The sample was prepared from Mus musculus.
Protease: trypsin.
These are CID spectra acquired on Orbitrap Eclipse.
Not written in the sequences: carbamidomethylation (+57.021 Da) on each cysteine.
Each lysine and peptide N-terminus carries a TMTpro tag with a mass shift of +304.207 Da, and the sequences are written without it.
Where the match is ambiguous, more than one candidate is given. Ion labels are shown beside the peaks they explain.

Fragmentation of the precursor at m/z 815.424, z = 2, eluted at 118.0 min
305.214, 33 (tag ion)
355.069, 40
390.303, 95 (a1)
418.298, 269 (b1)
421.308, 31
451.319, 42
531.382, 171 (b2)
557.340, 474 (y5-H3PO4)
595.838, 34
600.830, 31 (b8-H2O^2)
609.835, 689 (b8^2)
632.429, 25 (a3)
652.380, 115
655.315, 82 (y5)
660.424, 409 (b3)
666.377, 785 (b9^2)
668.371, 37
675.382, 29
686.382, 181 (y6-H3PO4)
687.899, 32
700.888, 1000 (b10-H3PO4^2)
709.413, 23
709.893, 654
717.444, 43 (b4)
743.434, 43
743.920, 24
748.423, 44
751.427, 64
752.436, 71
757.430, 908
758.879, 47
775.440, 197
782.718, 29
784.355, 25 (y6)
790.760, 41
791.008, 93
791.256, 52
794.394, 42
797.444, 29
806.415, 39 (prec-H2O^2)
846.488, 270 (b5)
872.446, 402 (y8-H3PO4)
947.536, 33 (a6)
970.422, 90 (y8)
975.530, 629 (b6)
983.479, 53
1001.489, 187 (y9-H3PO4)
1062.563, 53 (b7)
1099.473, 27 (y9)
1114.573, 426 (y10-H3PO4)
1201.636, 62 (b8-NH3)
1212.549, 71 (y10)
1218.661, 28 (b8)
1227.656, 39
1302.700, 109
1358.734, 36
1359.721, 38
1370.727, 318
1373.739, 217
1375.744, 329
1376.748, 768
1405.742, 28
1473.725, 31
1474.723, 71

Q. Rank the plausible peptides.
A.
  LLEGEESRIS(ph)L - 99%